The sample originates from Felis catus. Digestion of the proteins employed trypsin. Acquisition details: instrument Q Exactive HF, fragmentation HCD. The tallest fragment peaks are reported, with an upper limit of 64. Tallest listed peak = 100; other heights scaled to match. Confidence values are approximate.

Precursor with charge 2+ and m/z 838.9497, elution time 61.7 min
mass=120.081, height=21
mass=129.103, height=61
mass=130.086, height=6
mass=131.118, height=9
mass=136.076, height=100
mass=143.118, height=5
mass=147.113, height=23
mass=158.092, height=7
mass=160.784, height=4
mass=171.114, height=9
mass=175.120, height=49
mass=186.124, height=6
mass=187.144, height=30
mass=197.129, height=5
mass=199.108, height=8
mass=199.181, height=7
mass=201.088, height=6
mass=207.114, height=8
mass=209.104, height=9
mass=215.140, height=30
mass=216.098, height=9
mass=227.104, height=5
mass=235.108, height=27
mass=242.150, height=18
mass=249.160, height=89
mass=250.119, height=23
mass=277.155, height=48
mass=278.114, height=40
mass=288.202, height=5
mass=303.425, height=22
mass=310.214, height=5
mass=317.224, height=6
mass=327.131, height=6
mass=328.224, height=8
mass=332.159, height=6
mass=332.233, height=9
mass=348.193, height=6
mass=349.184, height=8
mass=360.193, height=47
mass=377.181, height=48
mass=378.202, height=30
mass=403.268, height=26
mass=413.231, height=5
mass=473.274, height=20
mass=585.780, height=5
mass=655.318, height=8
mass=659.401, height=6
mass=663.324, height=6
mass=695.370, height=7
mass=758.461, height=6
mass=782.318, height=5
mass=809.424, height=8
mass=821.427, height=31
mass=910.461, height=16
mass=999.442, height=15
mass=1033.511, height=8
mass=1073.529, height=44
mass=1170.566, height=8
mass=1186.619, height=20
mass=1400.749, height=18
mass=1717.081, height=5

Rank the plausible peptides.
YITLIYTNYEAGKK
Estimated probability: 99%

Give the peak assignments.
y1-H2O: 129.10
y1-NH3: 130.09
immonium Y: 136.08
y1: 147.11
internal GK: 186.12
internal IT-CO: 187.14
internal IT-H2O: 197.13
internal EA: 201.09
internal IT: 215.14
internal TN: 216.10
a2: 249.16
internal NY-CO: 250.12
b2: 277.16
internal NY: 278.11
internal ITL-H2O: 310.21
internal ITL: 328.22
y3: 332.23
b3-H2O: 360.19
b3: 378.20
y4: 403.27
b4-H2O: 473.27
y6: 695.37
y7: 809.42
y8: 910.46
y9: 1073.53
y10: 1186.62
y12: 1400.75

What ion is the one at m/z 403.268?
Assignment for m/z 403.268: y4, i.e. the last 4 residues (AGKK), charge 1+.

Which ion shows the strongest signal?
The identity of the m/z 136.076 peak is immonium Y: the immonium ion of tyrosine.

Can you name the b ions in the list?
b2 and b3.